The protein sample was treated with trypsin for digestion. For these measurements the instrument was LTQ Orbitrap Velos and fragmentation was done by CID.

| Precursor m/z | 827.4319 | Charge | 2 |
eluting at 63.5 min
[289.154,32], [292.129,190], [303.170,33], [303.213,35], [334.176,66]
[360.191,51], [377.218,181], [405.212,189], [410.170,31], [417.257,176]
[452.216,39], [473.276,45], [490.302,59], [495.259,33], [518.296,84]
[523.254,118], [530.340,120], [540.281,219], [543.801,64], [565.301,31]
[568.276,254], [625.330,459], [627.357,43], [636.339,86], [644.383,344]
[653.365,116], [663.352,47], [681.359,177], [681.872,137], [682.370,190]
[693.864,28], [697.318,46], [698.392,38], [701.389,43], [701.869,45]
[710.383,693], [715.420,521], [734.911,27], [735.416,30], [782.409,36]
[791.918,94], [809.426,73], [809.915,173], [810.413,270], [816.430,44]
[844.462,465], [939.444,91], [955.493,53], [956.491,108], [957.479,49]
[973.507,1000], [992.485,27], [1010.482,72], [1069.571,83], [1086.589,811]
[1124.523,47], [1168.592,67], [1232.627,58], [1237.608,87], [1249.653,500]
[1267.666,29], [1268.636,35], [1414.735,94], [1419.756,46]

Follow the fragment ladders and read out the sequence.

The precursor, m/z 827.4319 with charge state 2+, has neutral mass 1652.849 Da.

Series: y; read from: C-terminus; start: water plus a proton (19.018):
y2 303.213: +284.195 = possibly K + R
y3 417.257: +114.044 = N
y4 530.340: +113.083 = L/I
y5 644.383: +114.043 = N
y6 715.420: +71.037 = A
y7 844.462: +129.042 = E
y8 973.507: +129.045 = E
y9 1086.589: +113.082 = L/I
y10 1249.653: +163.064 = Y
y12 1419.756: +170.103 = possibly A + V, or G + L/I
From the final y ion to the whole peptide (MH+): 234.10 = possibly A + Y, or F + S, or H + P

b series, N-terminal end first, starting from the mass of a proton (1.007):
b 292.129: +291.122 = possibly Q + Y
b 405.212: +113.083 = L/I
b 568.276: +163.064 = Y
b 681.359: +113.083 = L/I
b 939.444: +258.085 = maybe E + E
b 1010.482: +71.038 = A
b 1124.523: +114.041 = N
b 1237.608: +113.085 = L/I
Step from the final b ion to the whole peptide (MH+ - H2O): 398.24 = an unread stretch

The complement of y 1419.756 lies 57.02 from b 292.129: G

Combined: {234.10}GLYLEEANLN{284.195}. These steps give only the mass of each gap. Read L as L or I.

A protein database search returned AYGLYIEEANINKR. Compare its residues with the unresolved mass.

234.10 = AY (calculated 234.100)
284.195 = KR (calculated 284.196)
The peptide's calculated mass is 1652.852 Da.

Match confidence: 99%
Assigned peaks: 292.129 = b3+, 303.213 = y2+, 334.176 = int YGL, 377.218 = a4+, 405.212 = b4+, 417.257 = y3+, 530.340 = y4+, 540.281 = a5+, 543.801 = y9++, 568.276 = b5+, 625.330 = y10++, 627.357 = y5-NH3+, 644.383 = y5+, 653.365 = a6+, 663.352 = b6-H2O+, 681.359 = b6+, 681.872 = y11++, 682.370 = y11++ isotope, 698.392 = y6-NH3+, 701.869 = y12-NH3++, 710.383 = y12++, 715.420 = y6+, 791.918 = y13++, 844.462 = y7+, 939.444 = b8+, 955.493 = y8-H2O+, 973.507 = y8+, 1010.482 = b9+, 1069.571 = y9-NH3+, 1086.589 = y9+, 1124.523 = b10+, 1232.627 = y10-NH3+, 1237.608 = b11+, 1249.653 = y10+, 1419.756 = y12+